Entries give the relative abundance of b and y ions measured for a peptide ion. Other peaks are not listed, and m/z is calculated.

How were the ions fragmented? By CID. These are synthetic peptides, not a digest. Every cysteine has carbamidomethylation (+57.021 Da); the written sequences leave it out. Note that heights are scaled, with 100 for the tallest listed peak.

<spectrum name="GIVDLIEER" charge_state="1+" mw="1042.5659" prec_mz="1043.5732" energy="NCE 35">
<productMz>304.162 385.208 433.204 498.292 546.288 611.376 659.372 740.419 774.399 869.461 873.468</productMz>
<rel>4 2 1 6 2 2 100 2 5 2 2</rel>
<ion>"y2" "b4" "y3" "b5" "y4" "b6" "y5" "b7" "y6" "b8" "y7"</ion>
</spectrum>

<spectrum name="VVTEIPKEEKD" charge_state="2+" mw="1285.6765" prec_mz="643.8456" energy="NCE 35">
<productMz>199.144 262.140 300.192 373.190 384.237 391.182 429.234 429.732 448.758 494.253 513.279 520.225 542.318 544.777 577.327 594.311 745.373 767.466 858.457 896.509 987.499 1025.551 1088.547</productMz>
<rel>4 4 6 7 2 11 25 5 2 3 5 9 17 100 22 19 98 1 25 23 11 15 45</rel>
<ion>"b2" "y2" "b3" "y6(2+)" "b7(2+)" "y3" "b4" "y7(2+)" "b8(2+)" "y8(2+)" "b9(2+)" "y4" "b5" "y9(2+)" "b10(2+)" "y10(2+)" "y6" "b7" "y7" "b8" "y8" "b9" "y9"</ion>
</spectrum>

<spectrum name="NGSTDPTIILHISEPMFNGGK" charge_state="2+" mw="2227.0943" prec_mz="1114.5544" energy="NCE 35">
<productMz>375.199 475.178 522.267 653.308 673.279 675.357 750.360 778.419 786.363 788.404 877.469 879.403 899.447 934.982 966.435 985.506 1012.531 1029.022 1041.502 1057.533 1079.519 1149.590 1216.578 1262.674 1329.662 1349.706 1442.746 1478.749 1555.830 1656.878 1706.842 1753.931 1853.910 1967.953</productMz>
<rel>2 2 3 1 1 5 43 1 6 6 100 9 6 6 35 5 5 9 2 7 22 12 33 18 28 4 28 23 4 1 3 12 4 2</rel>
<ion>"y4" "b5" "y5" "y6" "b7" "b13(2+)" "y7" "y14(2+)" "b8" "b15(2+)" "y16(2+)" "y8" "b9" "y17(2+)" "y9" "y18(2+)" "b10" "y19(2+)" "b20(2+)" "y20(2+)" "y10" "b11" "y11" "b12" "y12" "b13" "y13" "b14" "y14" "y15" "b16" "y16" "b17" "b18"</ion>
</spectrum>

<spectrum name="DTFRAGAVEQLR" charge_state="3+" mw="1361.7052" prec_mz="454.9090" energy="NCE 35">
<productMz>144.605 175.119 208.634 217.082 260.629 273.156 288.203 296.148 322.690 324.659 358.208 360.177 364.150 386.719 409.711 416.262 422.238 474.233 500.288 520.251 538.262 545.304 573.823 591.289 594.804 624.346 644.373 648.310 715.410 719.347 818.416</productMz>
<rel>3 13 2 18 2 9 15 2 34 8 9 23 2 9 38 41 6 17 13 4 5 84 100 4 5 2 15 5 2 29 7</rel>
<ion>"y2(2+)" "y1" "y3(2+)" "b2" "b4(2+)" "y4(2+)" "y2" "b5(2+)" "y5(2+)" "b6(2+)" "y6(2+)" "b7(2+)" "b3" "y7(2+)" "b8(2+)" "y3" "y8(2+)" "b9(2+)" "y9(2+)" "b4" "b10(2+)" "y4" "y10(2+)" "b5" "b11(2+)" "y11(2+)" "y5" "b6" "y6" "b7" "b8"</ion>
</spectrum>